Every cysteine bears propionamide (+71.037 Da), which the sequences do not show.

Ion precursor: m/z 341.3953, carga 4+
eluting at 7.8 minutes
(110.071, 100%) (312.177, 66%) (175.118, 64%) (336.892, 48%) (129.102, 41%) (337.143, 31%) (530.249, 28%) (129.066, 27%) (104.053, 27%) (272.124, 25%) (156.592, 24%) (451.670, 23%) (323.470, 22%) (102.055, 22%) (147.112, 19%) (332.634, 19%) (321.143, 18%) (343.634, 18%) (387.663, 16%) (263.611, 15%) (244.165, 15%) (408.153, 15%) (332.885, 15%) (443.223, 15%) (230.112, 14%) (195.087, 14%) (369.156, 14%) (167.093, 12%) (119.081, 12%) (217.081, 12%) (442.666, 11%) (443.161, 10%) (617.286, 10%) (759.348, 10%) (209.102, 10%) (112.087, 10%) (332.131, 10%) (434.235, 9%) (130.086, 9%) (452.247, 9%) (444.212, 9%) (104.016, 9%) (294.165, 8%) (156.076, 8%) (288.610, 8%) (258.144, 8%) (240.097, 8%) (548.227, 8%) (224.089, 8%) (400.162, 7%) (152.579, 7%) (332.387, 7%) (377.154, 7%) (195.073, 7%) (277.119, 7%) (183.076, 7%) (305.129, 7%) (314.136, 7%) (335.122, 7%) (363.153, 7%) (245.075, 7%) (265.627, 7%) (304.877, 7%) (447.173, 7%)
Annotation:
- y1 +R, 175.12
- y2 +H, 312.18
- y2++, 156.59
- y4 +SM, 530.25
- y4++, 265.63
- y6++ +DE, 387.66
- y8+++ +GH, 323.47
- y9+++ +H, 369.16
- y9++++, 277.12
- y2-H2O, 294.17
- y5-H2O++, 321.14
- b2-H2O, 240.10
- b3-H2O, 377.15
- b6-H2O++, 343.63
- b7-H2O++, 408.15
- b8-H2O++, 451.67
- a1, 102.06
- a2, 230.11
- p-H2O++++, 336.89
- internal HG-CO, 167.09
- internal HG, 195.09
- internal ES, 217.08
- internal DE, 245.08
- internal HGHD, 447.17
- immonium M, 104.05
- immonium H, 110.07
- immonium R-NH3, 112.09
- p-H2O++++ isotope, 337.14
Assignment: EQHGHDESMHR
Match probability: 0.99
PTMs: none
Chemical formula: C53H79N21O20S
Calculated mass: 1361.5531 Da
Precursor mass error: -0.7 ppm
Intensity explained: 61%
Bonds covered: 6 of 10
Protein: Probable D-lactate dehydrogenase, mitochondrial (LDHD, A0AAA9SMC1)
Protein positions: 52-62
Organism: Bos taurus
Neutral mass: 1361.552 Da
Order not fixed by the main ion series: E1-Q2, G4-H5, D6-E7, S8-M9

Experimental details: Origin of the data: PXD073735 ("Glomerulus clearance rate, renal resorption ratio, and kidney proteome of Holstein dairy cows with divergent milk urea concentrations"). The analysed material came from Bos taurus. Experimental condition: strain: German Holstein; material: kidney cortex and medulla; medium: total mixed ration, 15% crude protein. Digestion protease: trypsin. Measurements were performed with Q Exactive HF as the instrument.